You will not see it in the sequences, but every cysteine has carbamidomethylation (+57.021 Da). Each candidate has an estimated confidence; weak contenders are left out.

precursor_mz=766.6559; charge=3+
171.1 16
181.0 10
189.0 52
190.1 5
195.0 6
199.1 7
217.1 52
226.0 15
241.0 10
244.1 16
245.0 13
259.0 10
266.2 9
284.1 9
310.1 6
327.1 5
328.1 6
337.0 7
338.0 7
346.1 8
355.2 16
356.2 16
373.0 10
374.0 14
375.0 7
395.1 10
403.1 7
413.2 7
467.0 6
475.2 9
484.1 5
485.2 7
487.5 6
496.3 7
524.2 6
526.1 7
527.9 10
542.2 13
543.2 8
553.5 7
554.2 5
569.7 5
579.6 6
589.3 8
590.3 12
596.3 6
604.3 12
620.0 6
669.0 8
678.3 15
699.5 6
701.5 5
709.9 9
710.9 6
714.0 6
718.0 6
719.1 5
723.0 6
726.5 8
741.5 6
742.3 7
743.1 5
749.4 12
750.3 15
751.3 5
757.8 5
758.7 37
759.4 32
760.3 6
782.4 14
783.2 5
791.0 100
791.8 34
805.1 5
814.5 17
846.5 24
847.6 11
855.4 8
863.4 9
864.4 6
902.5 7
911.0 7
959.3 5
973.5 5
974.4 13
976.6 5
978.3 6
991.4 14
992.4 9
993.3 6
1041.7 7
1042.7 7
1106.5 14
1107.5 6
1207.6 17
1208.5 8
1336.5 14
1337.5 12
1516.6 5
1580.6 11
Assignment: SEENEEPM(+15.99)ETDQNAK(+8.01)EEEK(+8.01)
Confidence: 0.99
Mods: oxidation on M8, a heavy SILAC label on K15 and a heavy SILAC label on K19; Share of listed intensity explained: 46%; Backbone bonds with an ion: 15 of 18; Protein's organism: Homo sapiens; Precursor neutral mass: 2296.946 Da; Order not fixed by the main ion series: S1-E2, N4-E5, E18-K19
Fragment assignments: 284.1 -> y2; 413.2 -> y3; 542.2 -> y4; 678.3 -> y5; 749.4 -> y6; 863.4 -> y7; 991.4 -> y8; 496.3 -> y8++; 1106.5 -> y9; 1207.6 -> y10; 604.3 -> y10++; 1336.5 -> y11; 669.0 -> y11++; 742.3 -> y12++; 1580.6 -> y13; 791.0 -> y13++; 527.9 -> y13+++; 855.4 -> y14++; 217.1 -> b2; 346.1 -> b3; 589.3 -> b5; 266.2 -> y2-H2O; 395.1 -> y3-H2O; 524.2 -> y4-H2O; 973.5 -> y8-H2O; 974.4 -> y8-NH3; 846.5 -> y14-H2O++; 328.1 -> b3-H2O; 189.0 -> a2; 864.4 -> y7 isotope; 992.4 -> y8 isotope; 1107.5 -> y9 isotope; 1208.5 -> y10 isotope; 1337.5 -> y11 isotope

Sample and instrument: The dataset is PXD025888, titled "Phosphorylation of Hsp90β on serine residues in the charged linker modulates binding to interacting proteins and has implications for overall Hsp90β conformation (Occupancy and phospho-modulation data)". Sample organism: Homo sapiens. Instrument | Orbitrap Fusion. Fragment tolerance: 0.5 m/z.